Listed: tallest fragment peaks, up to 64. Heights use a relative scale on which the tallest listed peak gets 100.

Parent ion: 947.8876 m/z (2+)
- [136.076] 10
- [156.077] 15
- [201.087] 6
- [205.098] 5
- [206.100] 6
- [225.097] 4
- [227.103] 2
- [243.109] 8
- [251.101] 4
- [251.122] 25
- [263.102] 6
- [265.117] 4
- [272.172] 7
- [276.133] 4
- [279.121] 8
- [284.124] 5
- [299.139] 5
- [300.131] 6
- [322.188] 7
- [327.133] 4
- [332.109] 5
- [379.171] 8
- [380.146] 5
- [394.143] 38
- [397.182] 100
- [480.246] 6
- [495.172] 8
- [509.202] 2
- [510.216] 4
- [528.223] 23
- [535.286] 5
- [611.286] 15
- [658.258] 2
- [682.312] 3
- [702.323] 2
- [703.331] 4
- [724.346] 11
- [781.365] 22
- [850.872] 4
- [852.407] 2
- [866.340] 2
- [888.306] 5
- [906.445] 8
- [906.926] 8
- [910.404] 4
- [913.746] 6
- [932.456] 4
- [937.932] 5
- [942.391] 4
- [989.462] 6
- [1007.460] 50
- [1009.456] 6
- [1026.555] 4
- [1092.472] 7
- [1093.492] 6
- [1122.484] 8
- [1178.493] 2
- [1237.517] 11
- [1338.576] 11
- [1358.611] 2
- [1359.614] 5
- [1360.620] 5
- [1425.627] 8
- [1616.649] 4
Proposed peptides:
#1 MFDYTDDPEGPVMPGSH (99%)
Theoretical neutral mass: 1893.7550 Da
Bonds covered: 14 of 16
Taxon: Homo sapiens
Precursor neutral mass: 1893.761 Da
Residues whose order the peaks leave open: M1-F2, P11-V12
Peak annotations:
mz,ion
156.077,y1
243.109,y2
300.131,y3
397.182,y4
528.223,y5
724.346,y7
781.365,y8
910.404,y9
1007.460,y10
1122.484,y11
1237.517,y12
1338.576,y13
1616.649,y15
394.143,b3
658.258,b5
888.306,b7
225.097,y2-H2O
379.171,y4-H2O
510.216,y5-H2O
251.122,a2
227.103,internal PE
263.102,internal FD
265.117,internal YT
284.124,internal PEG
332.109,internal TDD
380.146,internal DYT
480.246,internal PEGPV
495.172,internal DYTD
611.286,internal PEGPVM
136.076,imm Y

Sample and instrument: Species of origin: Homo sapiens. Experimental condition: strain: LoVo. The spectra were recorded with HCD fragmentation.